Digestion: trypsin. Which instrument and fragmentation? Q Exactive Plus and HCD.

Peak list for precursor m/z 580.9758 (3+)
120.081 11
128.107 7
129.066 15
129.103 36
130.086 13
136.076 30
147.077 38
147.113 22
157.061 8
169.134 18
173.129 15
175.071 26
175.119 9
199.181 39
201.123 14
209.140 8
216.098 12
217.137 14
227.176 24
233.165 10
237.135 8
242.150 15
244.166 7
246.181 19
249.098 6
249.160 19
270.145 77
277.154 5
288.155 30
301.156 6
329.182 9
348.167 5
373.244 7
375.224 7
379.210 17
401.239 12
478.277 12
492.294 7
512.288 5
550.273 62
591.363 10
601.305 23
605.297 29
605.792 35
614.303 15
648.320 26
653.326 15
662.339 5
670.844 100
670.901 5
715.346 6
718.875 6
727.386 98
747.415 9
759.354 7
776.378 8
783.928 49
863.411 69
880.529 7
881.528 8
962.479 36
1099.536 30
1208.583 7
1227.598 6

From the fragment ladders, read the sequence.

Precursor m/z 580.9758, charge 3+, neutral mass 1739.906 Da.

y ladder, read from the C-terminal end, beginning with water plus a proton (19.018):
y1 147.113: +128.095 = K
y2 246.181: +99.068 = V
y3 375.224: +129.043 = E
y 648.320: +273.096 = a gap that may be S + W (this step gives no order)
y 776.378: +128.058 = Q
y 863.411: +87.033 = S
y 962.479: +99.068 = V
y 1099.536: +137.057 = H
y 1227.598: +128.062 = Q
MH+ exceeds the last y ion by 513.31, corresponding to a gap of unknown composition

b ions read from the N-terminal end; the starting point is a proton (1.007):
b2 175.071: +174.064 = possibly S + S
b3 288.155: +113.084 = L/I
b4 401.239: +113.084 = L/I

b 401.239 plus y 1227.598 differs from the neutral mass plus two protons by 113.08 = L/I

What the steps support is <174.064>LLLQHVSQ<273.096>EVK; they leave the rest open. Each L may be isoleucine.

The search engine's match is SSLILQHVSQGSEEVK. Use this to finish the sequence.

SS weighs 174.064, for the gap of 174.064.
GSE weighs 273.096, for the gap of 273.096.
Its calculated mass is 1739.905 Da, and the precursor gives 1739.906.

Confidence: 0.99
Peak identities:
mz,ion
147.113,y1
246.181,y2
375.224,y3
648.320,y6
776.378,y7
863.411,y8
962.479,y9
1099.536,y10
550.273,y10^2+
1227.598,y11
614.303,y11^2+
670.844,y12^2+
727.386,y13^2+
783.928,y14^2+
175.071,b2
288.155,b3
401.239,b4
129.103,y1-H2O
130.086,y1-NH3
759.354,y7-NH3
605.297,y11-H2O^2+
605.792,y11-NH3^2+
718.875,y13-NH3^2+
157.061,b2-H2O
270.145,b3-H2O
147.077,a2
373.244,a4
173.129,internal SL-CO
199.181,internal LI-CO
201.123,internal SL
209.140,internal HV-CO
216.098,internal SQ
227.176,internal LI
237.135,internal HV
242.150,internal LQ
379.210,internal LQH
478.277,internal LQHV
492.294,internal ILQH